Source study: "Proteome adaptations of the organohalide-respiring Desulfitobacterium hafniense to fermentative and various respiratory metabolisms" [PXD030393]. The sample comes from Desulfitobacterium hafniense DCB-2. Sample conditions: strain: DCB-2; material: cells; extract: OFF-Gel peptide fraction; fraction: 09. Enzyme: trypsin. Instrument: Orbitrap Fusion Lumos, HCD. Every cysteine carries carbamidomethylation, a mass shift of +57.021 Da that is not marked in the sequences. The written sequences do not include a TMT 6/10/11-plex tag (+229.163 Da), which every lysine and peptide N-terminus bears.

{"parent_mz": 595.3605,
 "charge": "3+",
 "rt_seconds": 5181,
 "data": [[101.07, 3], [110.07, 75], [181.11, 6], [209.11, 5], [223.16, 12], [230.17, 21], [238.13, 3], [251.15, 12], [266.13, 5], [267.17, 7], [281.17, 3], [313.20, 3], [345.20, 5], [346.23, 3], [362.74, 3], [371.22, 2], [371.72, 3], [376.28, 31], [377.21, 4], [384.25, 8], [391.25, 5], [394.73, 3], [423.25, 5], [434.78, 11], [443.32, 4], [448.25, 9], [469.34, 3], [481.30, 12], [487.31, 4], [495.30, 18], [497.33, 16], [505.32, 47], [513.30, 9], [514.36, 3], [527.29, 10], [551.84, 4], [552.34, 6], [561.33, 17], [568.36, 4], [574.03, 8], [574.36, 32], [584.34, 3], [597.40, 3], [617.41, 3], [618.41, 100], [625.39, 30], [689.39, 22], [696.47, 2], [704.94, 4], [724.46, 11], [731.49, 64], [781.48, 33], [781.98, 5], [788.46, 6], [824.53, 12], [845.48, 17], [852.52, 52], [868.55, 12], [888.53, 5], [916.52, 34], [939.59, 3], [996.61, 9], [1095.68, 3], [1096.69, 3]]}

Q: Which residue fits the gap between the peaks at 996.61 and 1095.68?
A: The difference is 99.07, which corresponds to valine (V), residue mass 99.07.

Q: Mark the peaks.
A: 101.07 = imm. Q, 110.07 = imm. H, 181.11 = internal-AH-CO, 209.11 = internal-AH, 223.16 = internal-HL-CO, 230.17 = intact tag, 251.15 = internal-HL, 266.13 = internal-GAH, 376.28 = y1, 377.21 = b1, 384.25 = b2-CH4SO, 434.78 = y5(2+), 448.25 = b2, 487.31 = y2-H2O, 497.33 = b3-CH4SO, 505.32 = y2, 527.29 = b8(2+), 561.33 = b3, 574.03 = prec-CH4SO(3+), 618.41 = y3, 625.39 = b4-CH4SO, 689.39 = b4, 724.46 = b5-CH4SO, 731.49 = y4, 781.48 = b6-CH4SO, 788.46 = b5, 845.48 = b6, 852.52 = b7-CH4SO, 868.55 = y5, 888.53 = a7, 916.52 = b7, 939.59 = y6, 996.61 = y7, 1095.68 = y8, 1096.69 = y8 isotope

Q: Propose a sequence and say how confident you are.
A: M[+15.9949]AIQVGAHLLEK (confidence 0.99)

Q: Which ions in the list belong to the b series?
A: b1, b2, b3, b4, b5, b6, b7 and b8.

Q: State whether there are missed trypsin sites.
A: No.

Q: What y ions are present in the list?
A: y1, y2, y3, y4, y5, y6, y7 and y8.

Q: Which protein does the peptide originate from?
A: Alanine dehydrogenase (Dhaf_2068, B8FRW7), residues 140 to 151.